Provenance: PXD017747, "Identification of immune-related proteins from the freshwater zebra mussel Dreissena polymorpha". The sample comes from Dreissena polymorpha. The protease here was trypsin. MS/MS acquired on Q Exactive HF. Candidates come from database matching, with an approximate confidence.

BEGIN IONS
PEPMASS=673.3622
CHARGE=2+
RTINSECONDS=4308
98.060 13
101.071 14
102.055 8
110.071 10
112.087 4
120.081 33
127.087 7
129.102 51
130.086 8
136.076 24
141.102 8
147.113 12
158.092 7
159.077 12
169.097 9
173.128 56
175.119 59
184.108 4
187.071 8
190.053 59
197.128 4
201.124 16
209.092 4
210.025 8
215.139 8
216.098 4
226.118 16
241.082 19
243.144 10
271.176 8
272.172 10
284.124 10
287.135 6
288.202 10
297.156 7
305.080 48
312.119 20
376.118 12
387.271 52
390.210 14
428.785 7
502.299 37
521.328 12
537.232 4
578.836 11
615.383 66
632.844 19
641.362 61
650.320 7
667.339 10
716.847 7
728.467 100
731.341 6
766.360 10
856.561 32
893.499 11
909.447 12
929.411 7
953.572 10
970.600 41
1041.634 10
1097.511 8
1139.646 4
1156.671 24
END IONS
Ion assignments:
112.09  R-NH3 immonium
158.09  y1-NH3
159.08  int. DA-CO
175.12  y1
187.07  int. DA
190.05  b1
241.08  b2-CH4SO
243.14  int. NK
271.18  y2-NH3
288.20  y2
305.08  b2
312.12  b3-CH4SO
376.12  b3
387.27  y3
428.79  y7++
502.30  y4
521.33  y9++
578.84  y10++
615.38  y5
641.36  precursor-CH4SO++
667.34  b6-CH4SO
728.47  y6
731.34  b6
856.56  y7
953.57  y8-NH3
970.60  y8
1041.63  y9
1139.65  y10-NH3
1156.67  y10
Top candidate: (+42.01)-M(+15.99)DANKLIDVLR
Estimated probability: 99%
PTMs: acetylation on the N-terminus and oxidation on M1 | Mass error: +2.0 ppm | Bond coverage: 10 of 10 | Taxon: Dreissena polymorpha | Observed mass: 1344.710 Da | Order not shown by the fragments: none